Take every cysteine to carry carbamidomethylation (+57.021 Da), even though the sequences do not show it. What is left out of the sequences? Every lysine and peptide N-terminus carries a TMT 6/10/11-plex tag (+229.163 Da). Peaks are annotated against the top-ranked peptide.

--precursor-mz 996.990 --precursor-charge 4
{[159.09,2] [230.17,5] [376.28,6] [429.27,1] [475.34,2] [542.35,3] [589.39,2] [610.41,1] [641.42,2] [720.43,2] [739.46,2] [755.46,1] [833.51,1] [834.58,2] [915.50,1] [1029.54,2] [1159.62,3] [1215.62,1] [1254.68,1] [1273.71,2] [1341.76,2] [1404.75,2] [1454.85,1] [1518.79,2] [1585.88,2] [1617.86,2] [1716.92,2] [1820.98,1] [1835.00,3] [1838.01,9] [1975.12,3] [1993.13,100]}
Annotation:
  376.28 y1+ +K
  834.58 y3+ +KT
  1341.76 y7+
  1454.85 y8+ +I
  1585.88 y9+ +M
  1716.92 y10+ +M
  429.27 b2+ +QA
  542.35 b3+ +L
  641.42 b4+ +V
  755.46 b5+ +N
  915.50 b6+ +C
  1029.54 b7+ +N
  1215.62 b8+ +W
  159.09 W immonium
  230.17 cleaved tag
Top candidate: QALVNCNWSSFNDETCLMMINMFDKTK, 0.99
Monoisotopic mass: 3983.9321 Da
Explained intensity: 20%
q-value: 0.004
Organism: Homo sapiens
Precursor neutral mass: 3983.931 Da
Residues the ladder does not order: Q1-A2, S9-L17, N21-D24, K25-T26

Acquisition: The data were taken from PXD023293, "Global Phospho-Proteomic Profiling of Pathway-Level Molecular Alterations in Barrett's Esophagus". The material is from Homo sapiens. Recorded for this sample: material: esophageal biopsy; multiplexed: Barrett's esophagus, paired adjacent normal and non-Barrett's control biopsies. The peptides come from proteins digested with trypsin. Mass spectrometer used: Q Exactive HF-X. The software merged each recognised isotope cluster into one peak at charge 1.